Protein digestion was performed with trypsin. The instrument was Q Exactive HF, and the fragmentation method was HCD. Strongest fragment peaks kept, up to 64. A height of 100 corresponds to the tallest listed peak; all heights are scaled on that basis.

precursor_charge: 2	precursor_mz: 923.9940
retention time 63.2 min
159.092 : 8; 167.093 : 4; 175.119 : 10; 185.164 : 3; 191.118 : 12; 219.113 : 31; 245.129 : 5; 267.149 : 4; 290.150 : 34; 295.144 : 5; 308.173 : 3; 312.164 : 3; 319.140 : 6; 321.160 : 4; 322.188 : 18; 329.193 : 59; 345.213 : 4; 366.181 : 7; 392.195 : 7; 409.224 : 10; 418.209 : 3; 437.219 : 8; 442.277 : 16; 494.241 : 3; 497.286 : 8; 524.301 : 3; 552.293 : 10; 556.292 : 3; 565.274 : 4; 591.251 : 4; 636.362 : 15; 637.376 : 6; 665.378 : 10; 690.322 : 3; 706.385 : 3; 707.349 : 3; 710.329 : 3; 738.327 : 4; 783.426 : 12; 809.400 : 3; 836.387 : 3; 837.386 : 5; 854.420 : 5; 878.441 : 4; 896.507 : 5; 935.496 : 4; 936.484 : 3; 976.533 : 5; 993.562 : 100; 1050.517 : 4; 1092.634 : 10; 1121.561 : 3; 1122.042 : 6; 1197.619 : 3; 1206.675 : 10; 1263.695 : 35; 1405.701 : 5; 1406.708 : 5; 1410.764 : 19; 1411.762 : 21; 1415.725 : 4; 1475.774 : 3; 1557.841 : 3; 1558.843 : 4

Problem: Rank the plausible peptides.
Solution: {"FAAFFGNVPIFH(cam)IPGR": "90%"}

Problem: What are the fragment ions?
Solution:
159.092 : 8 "unknown"; 167.093 : 4 "unknown"; 175.119 : 10 "y1"; 185.164 : 3 "unknown"; 191.118 : 12 "a2"; 219.113 : 31 "b2"; 245.129 : 5 "unknown"; 267.149 : 4 "FF-CO internal"; 290.150 : 34 "b3"; 295.144 : 5 "FF internal"; 308.173 : 3 "H(cam)I internal"; 312.164 : 3 "y3-NH3"; 319.140 : 6 "FGN internal"; 321.160 : 4 "unknown"; 322.188 : 18 "unknown"; 329.193 : 59 "y3"; 345.213 : 4 "unknown"; 366.181 : 7 "AFF internal"; 392.195 : 7 "unknown"; 409.224 : 10 "a4"; 418.209 : 3 "FGNV internal"; 437.219 : 8 "b4"; 442.277 : 16 "y4"; 494.241 : 3 "unknown"; 497.286 : 8 "y8^2"; 524.301 : 3 "unknown"; 552.293 : 10 "PIFH(cam) internal"; 556.292 : 3 "unknown"; 565.274 : 4 "unknown"; 591.251 : 4 "unknown"; 636.362 : 15 "y5"; 637.376 : 6 "unknown"; 665.378 : 10 "PIFH(cam)I internal"; 690.322 : 3 "unknown"; 706.385 : 3 "unknown"; 707.349 : 3 "unknown"; 710.329 : 3 "unknown"; 738.327 : 4 "b7-NH3"; 783.426 : 12 "y6"; 809.400 : 3 "unknown"; 836.387 : 3 "unknown"; 837.386 : 5 "b8-NH3"; 854.420 : 5 "b8"; 878.441 : 4 "unknown"; 896.507 : 5 "y7"; 935.496 : 4 "unknown"; 936.484 : 3 "unknown"; 976.533 : 5 "y8-NH3"; 993.562 : 100 "y8"; 1050.517 : 4 "unknown"; 1092.634 : 10 "y9"; 1121.561 : 3 "unknown"; 1122.042 : 6 "unknown"; 1197.619 : 3 "unknown"; 1206.675 : 10 "y10"; 1263.695 : 35 "y11"; 1405.701 : 5 "b12"; 1406.708 : 5 "b12+i"; 1410.764 : 19 "y12"; 1411.762 : 21 "y12+i"; 1415.725 : 4 "unknown"; 1475.774 : 3 "unknown"; 1557.841 : 3 "y13"; 1558.843 : 4 "y13+i"

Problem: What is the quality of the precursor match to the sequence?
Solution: Calculation gives m/z 923.9912, hence an error of +3.0 ppm.

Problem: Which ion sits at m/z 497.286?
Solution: The peak at m/z 497.286 belongs to y8^2, i.e. the last 8 residues (PIFHIPGR), charge 2+.

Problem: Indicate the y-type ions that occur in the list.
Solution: y1, y3, y4, y5, y6, y7, y8, y9, y10, y11, y12 and y13.